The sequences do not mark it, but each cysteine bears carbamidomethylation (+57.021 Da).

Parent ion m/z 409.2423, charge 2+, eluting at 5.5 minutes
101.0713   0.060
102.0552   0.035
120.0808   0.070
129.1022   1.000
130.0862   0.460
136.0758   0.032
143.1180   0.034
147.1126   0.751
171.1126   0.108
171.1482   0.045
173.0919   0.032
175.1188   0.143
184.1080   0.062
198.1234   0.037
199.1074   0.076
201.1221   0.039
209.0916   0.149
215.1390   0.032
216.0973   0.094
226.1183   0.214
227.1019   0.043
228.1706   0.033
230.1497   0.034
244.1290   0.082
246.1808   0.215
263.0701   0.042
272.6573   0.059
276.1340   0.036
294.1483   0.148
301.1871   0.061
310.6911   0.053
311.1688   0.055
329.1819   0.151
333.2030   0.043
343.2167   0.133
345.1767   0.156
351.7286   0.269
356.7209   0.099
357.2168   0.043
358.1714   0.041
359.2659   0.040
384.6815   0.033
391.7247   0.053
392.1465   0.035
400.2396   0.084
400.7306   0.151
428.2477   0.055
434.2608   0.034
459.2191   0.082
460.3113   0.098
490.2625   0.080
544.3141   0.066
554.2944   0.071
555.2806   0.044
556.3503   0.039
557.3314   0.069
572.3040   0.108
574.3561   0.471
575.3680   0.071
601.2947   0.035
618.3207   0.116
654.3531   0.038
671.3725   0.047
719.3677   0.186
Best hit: DKNTLVK [99%]
Chemical formula: C35H64N10O12
Calculated monoisotopic mass: 816.4705 Da
Mass error: -0.6 ppm
Cleavages seen: 6 of 6
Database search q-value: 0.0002
Fragment ions: 147.1126 = y1, 246.1808 = y2, 359.2659 = y3, 460.3113 = y4, 574.3561 = y5, 351.7286 = y6++, 244.1290 = b2, 358.1714 = b3, 459.2191 = b4, 572.3040 = b5, 671.3725 = b6, 129.1022 = y1-H2O, 130.0862 = y1-NH3, 228.1706 = y2-H2O, 556.3503 = y5-H2O, 557.3314 = y5-NH3, 343.2167 = y6-NH3++, 226.1183 = b2-H2O, 227.1019 = b2-NH3, 554.2944 = b5-H2O, 555.2806 = b5-NH3, 400.2396 = parent-H2O++, 400.7306 = parent-NH3++, 215.1390 = TL internal, 216.0973 = NT internal, 311.1688 = NTL-H2O internal, 329.1819 = NTL internal, 428.2477 = NTLV internal

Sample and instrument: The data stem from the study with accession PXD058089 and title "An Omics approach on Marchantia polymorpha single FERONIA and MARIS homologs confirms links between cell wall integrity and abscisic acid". The sample under study is from Marchantia polymorpha. Recorded for this sample: run type: fraction series; material: thallus with rhizoids; pooled conditions: Tak-1, Tak-2, Mpfer-1, Mpmri-1; extract: strong cation exchange fractionation; fraction: SCX fraction 5. Cleaved with trypsin. Fragmentation was carried out by HCD, with Q Exactive Plus as the instrument.